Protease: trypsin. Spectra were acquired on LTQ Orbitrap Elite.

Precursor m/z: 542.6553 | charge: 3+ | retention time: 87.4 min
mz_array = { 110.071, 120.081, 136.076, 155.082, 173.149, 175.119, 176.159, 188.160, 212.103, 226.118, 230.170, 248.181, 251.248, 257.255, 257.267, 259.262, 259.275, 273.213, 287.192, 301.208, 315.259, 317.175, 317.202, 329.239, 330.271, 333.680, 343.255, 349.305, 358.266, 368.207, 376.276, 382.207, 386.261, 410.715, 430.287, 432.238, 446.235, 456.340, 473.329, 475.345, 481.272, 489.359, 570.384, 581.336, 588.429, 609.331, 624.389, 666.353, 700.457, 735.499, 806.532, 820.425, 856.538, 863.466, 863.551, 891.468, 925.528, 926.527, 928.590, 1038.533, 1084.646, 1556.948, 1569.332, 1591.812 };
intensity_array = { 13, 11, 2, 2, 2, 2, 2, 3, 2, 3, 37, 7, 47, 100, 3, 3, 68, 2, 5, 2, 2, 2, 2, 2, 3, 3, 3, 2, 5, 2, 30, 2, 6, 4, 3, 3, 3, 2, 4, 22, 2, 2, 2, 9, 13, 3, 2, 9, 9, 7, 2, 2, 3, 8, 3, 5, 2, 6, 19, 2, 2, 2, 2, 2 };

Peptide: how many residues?
The peptide is 11 residues long.

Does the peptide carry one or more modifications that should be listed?
Yes. What should be reported: a TMT 6/10/11-plex tag on the N-terminus, carbamidomethylation on H2 and a TMT 6/10/11-plex tag on K11.

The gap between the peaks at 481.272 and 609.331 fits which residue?
The gap is 128.059, which matches glutamine (Q), residue mass 128.059.

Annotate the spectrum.
376.28: y1
475.35: y2
588.43: y3
735.50: y4
806.53: y5
863.55: y6
287.19: b1
481.27: b2
609.33: b3
666.35: b4
333.68: b4 2+
382.21: b5 2+
820.43: b6
410.72: b6 2+
891.47: b7
446.24: b7 2+
1038.53: b8
358.27: y1-H2O
581.34: a3
863.47: a7
212.10: internal GPG
226.12: internal PGA
110.07: H immonium
120.08: F immonium
230.17: cleaved tag

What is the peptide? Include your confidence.
[+229.1629]-GH[+57.0215]QGPGAFLVK[+229.1629] 90%